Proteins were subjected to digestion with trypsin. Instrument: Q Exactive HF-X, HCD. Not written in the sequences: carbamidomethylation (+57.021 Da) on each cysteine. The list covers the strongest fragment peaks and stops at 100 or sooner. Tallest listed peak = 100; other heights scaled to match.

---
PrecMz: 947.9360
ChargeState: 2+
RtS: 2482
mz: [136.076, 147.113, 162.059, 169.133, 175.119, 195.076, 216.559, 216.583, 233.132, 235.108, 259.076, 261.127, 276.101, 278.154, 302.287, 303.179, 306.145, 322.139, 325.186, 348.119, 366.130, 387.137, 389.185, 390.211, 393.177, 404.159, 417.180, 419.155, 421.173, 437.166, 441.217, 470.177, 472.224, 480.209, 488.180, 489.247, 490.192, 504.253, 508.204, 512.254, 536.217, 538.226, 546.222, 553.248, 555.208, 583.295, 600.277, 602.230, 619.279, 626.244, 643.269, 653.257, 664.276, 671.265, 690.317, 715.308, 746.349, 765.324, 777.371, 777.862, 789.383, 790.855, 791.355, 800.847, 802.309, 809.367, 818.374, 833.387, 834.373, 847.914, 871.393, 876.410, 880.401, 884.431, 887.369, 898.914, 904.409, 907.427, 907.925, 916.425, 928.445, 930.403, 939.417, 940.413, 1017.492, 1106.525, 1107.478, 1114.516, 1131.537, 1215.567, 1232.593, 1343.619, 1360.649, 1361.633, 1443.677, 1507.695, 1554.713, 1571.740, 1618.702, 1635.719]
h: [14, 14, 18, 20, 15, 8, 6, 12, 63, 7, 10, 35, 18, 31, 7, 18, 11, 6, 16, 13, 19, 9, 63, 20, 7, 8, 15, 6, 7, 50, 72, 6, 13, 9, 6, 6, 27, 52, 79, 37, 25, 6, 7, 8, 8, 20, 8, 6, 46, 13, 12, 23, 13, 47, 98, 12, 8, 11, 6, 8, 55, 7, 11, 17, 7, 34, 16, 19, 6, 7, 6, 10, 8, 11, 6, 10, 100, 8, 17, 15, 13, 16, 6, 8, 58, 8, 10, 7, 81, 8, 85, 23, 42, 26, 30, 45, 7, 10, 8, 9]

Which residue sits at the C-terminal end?
It is arginine (R).

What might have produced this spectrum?
1. [Acetyl]-MIQTQSM[Oxidation]LDVADNSGAR (90%)
2. [Acetyl]-M[Oxidation]IQTQSMLDVADNSGAR (5%)

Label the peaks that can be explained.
{"175.119": "y1", "303.179": "y3", "390.211": "y4", "504.253": "y5", "619.279": "y6", "690.317": "y7", "789.383": "y8", "904.409": "y9", "939.417": "parent-NH3++", "1017.492": "y10"}

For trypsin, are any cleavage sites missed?
No, none.

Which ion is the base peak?
m/z 904.409 is due to y9, that is, the last 9 residues (DVADNSGAR), charge 1+.

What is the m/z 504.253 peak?
m/z 504.253 is labelled y5, which refers to the last 5 residues (NSGAR), charge 1+.

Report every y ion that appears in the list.
y1, y3, y4, y5, y6, y7, y8, y9 and y10.